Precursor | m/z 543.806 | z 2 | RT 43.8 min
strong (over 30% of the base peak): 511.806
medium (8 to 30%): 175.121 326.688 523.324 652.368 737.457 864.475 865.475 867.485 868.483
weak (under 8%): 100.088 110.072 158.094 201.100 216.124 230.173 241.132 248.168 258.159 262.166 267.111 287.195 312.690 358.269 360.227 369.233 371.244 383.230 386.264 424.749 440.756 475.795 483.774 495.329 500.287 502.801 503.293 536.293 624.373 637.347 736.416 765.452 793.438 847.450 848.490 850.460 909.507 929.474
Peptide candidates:
  (+229.16)-GVHEIM(+15.99)R 99%
PTMs: a TMT 6/10/11-plex tag on the N-terminus and oxidation on M6 | Chemical formula: C43[13C]4H80N13[15N]O13S | Matched intensity: 69% | Cleavages seen: 6 of 6 | Protein match: Uncharacterized protein (Dhaf_0992, B8FYG5) | Location: 525-531 | Measured neutral mass: 1085.597 Da
Annotated peaks:
ion	m/z
y_1	175.121
b_1	287.195
b_2	386.264
b_3	523.324
b_4	652.368
b_4++	326.688
b_5	765.452
b_5++	383.230
y_1-NH3	158.094
y_2-CH4SO	258.159
y_3-CH4SO	371.244
y_4-CH4SO	500.287
y_5-CH4SO	637.347
y_6-CH4SO	736.416
b_6-CH4SO	848.490
a_2	358.269
a_3	495.329
a_4	624.373
a_5	737.457
precursor-CH4SO++	511.806
immonium H	110.072
intact tag	230.173

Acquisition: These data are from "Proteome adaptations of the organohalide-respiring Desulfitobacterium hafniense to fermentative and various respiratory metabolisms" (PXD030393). Species of origin: Desulfitobacterium hafniense DCB-2. Sample conditions: strain: DCB-2; material: cells; extract: OFF-Gel peptide fraction; fraction: 09. Cleavage enzyme: trypsin. The instrument in this experiment was Orbitrap Fusion Lumos; ions were fragmented by HCD.